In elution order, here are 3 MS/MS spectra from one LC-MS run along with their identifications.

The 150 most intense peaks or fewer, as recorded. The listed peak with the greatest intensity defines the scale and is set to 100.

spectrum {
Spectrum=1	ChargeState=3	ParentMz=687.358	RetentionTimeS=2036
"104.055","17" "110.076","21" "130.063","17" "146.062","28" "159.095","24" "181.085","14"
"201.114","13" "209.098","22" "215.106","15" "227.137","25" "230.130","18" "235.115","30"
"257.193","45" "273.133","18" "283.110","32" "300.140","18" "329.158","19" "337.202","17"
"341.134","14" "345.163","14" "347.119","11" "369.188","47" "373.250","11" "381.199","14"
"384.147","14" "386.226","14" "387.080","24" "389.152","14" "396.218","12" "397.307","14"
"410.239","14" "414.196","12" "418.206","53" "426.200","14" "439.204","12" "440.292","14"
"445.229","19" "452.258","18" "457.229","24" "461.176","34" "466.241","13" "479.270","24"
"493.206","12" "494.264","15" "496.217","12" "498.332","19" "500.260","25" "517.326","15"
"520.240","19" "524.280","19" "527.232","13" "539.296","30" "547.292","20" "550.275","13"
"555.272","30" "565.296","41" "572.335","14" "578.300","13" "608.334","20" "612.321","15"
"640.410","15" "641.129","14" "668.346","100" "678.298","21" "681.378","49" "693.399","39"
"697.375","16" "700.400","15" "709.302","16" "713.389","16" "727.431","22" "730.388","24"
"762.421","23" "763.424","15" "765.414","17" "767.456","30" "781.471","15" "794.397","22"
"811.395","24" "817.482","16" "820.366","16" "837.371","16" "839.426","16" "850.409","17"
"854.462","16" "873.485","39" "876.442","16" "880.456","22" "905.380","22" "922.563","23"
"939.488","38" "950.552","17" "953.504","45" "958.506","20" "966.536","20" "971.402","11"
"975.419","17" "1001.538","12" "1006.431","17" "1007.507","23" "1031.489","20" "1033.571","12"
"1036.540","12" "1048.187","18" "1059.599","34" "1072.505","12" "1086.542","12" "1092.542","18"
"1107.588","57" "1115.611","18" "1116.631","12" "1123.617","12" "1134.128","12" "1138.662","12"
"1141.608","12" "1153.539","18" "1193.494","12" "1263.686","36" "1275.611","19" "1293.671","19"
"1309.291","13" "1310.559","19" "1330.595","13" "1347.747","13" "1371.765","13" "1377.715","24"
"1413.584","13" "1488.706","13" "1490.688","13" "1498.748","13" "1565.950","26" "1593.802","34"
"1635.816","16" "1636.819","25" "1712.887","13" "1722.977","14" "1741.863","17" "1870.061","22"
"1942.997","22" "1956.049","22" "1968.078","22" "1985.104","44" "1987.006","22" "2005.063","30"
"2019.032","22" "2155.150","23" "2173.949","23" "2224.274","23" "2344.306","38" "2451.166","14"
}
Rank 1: [Gln->pyro-Glu]-QPEKVQTLEAWVIHGGRE (99%)
Peak identities: 159.095: imm W, 209.098: b2, 418.206: y4, 445.229: b8-H2O++, 466.241: b4, 500.260: int(LEAW), 547.292: b5-H2O, 555.272: y5, 565.296: b5, 668.346: y6, 681.378: precursor-H2O+++, 794.397: b7, 953.504: y8, 966.536: y17-NH3++, 1007.507: y9-NH3, 1036.540: b9, 1107.588: b10, 1153.539: y10, 1275.611: b11-H2O, 1293.671: b11, 1722.977: y15

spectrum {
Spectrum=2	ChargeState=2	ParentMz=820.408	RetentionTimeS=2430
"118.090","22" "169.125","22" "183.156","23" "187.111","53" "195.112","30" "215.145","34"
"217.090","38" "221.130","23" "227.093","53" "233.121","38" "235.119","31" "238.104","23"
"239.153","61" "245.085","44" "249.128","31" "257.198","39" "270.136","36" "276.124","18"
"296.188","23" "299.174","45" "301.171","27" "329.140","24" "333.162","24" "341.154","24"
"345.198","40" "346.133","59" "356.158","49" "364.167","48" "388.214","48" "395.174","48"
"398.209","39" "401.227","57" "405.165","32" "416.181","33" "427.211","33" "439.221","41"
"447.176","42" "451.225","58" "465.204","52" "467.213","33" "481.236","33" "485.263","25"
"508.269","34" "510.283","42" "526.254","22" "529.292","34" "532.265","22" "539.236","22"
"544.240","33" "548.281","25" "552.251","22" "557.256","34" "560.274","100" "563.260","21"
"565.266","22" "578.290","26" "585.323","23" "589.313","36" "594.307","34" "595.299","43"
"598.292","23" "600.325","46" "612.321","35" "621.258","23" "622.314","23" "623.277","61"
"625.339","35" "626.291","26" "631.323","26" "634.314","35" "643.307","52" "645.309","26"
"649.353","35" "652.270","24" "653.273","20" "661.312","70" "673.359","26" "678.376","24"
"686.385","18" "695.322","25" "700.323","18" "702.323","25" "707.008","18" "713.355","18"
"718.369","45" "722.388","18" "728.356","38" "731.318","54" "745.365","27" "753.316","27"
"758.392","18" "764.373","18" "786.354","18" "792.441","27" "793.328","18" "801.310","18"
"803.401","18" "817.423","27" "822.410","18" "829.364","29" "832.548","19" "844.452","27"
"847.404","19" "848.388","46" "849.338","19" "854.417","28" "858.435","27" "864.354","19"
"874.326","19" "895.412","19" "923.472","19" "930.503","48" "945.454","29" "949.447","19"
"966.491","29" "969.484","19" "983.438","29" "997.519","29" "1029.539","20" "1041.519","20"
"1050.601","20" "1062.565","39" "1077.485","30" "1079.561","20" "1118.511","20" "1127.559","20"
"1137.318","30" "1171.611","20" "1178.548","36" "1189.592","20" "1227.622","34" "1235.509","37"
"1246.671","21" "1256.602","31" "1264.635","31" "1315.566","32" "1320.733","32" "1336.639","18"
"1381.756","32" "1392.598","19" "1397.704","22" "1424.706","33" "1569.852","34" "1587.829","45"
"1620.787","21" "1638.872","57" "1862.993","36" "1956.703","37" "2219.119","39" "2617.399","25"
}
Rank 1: TDFTLTISSLQAEDV (90%)
Peak identities: 118.090: y1, 217.090: b2, 233.121: y2, 346.133: b3-H2O, 364.167: b3, 447.176: b4-H2O, 465.204: b4, 544.240: y5-NH3, 560.274: b5-H2O, 578.290: b5, 661.312: b6-H2O, 792.441: b7, 848.388: y8, 966.491: b9, 1062.565: y10, 1079.561: b10, 1189.592: b11-H2O

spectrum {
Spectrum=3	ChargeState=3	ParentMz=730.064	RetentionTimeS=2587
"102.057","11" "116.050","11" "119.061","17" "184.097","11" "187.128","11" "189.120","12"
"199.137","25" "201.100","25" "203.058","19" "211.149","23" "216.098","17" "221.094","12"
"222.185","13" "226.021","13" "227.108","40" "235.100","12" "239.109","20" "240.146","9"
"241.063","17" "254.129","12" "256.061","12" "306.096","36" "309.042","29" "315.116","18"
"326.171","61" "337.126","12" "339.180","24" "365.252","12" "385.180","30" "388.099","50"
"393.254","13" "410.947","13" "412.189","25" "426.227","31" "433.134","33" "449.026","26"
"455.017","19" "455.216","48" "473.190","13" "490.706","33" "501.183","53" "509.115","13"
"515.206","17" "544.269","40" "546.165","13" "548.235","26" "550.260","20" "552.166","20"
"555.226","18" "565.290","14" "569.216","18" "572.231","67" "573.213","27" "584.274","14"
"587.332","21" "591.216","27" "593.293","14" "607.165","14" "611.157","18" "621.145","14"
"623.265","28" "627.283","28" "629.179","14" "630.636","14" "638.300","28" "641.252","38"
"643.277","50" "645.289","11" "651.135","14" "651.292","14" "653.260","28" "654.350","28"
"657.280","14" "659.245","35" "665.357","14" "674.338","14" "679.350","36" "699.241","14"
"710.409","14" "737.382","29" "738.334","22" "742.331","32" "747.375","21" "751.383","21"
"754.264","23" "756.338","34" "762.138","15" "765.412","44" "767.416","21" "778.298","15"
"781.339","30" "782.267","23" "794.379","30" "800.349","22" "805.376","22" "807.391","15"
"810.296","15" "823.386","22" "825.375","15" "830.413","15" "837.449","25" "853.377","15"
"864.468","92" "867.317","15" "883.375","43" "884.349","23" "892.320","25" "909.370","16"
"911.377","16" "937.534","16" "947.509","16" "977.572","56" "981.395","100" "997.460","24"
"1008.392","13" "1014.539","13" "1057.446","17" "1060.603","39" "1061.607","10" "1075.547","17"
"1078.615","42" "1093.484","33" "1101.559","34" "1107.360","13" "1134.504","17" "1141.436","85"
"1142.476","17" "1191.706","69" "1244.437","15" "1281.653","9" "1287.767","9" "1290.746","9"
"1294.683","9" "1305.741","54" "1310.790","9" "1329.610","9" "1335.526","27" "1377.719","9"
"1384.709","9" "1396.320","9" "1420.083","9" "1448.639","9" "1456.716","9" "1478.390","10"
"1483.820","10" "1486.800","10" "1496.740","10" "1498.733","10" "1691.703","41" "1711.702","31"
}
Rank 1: LPIPESQVITINPELPVEEA (90%)
Peak identities: 102.057: imm E, 211.149: b2, 544.269: y5, 765.412: b7, 864.468: b8, 977.572: b9, 997.460: y9, 1060.603: b10-H2O, 1061.607: b10-H2O isotope, 1078.615: b10, 1191.706: b11, 1287.767: b12-H2O, 1305.741: b12

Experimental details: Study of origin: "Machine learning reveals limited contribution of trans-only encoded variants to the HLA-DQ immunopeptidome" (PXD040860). The sample under study is from Homo sapiens. Recorded for this sample: run type: fraction series; strain: IHW09052; material: HLA-homozygous B lymphoblastoid cells; medium: RPMI with 15% fetal bovine serum and sodium pyruvate; extract: HLA-DQ-bound peptides (SPVL3 antibody affinity eluate); fraction: RP-HPLC fraction 25. These are peptides measured without any protease digest. Instrument: TripleTOF 5600.